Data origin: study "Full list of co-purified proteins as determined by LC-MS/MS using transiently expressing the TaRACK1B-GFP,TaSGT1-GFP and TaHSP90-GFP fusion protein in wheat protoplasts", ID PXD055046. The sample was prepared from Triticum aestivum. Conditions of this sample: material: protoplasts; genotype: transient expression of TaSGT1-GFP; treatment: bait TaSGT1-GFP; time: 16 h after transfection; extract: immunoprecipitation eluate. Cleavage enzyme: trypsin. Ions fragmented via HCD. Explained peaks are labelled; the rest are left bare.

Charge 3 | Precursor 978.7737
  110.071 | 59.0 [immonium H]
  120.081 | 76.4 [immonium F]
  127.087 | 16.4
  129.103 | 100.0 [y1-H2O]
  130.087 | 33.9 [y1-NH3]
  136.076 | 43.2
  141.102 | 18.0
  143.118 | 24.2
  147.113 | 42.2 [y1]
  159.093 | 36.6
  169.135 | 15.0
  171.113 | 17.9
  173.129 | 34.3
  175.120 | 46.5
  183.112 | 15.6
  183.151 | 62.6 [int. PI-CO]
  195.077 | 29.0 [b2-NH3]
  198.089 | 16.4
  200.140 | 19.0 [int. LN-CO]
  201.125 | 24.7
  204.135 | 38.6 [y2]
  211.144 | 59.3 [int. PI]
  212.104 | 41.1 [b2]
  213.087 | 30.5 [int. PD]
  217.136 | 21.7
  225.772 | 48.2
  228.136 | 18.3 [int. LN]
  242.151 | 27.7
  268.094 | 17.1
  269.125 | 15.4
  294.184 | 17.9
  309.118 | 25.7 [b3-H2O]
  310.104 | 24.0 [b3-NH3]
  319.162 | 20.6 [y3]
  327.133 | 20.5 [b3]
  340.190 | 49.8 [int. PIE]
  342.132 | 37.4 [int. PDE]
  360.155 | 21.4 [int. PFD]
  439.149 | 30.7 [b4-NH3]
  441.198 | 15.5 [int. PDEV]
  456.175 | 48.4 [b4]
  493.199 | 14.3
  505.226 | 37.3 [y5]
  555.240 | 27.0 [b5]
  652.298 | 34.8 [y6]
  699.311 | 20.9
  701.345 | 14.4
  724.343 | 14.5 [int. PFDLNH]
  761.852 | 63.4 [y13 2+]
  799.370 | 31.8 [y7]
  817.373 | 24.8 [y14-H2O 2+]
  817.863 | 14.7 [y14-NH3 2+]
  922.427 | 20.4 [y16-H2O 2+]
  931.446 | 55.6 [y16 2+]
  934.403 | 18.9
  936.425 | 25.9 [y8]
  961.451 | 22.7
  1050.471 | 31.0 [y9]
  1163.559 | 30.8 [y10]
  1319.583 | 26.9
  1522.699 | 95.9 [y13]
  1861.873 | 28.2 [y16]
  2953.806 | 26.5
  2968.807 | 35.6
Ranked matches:
* NPDEVGSADSTPIEPFDLNHFFGEDGK (0.99)
PTMs: none | Intensity explained: 69% | Bonds covered: 15 of 26 | Residues the ladder does not order: N1-P2, G6-T11, P12-E14, P15-D17, G23-E24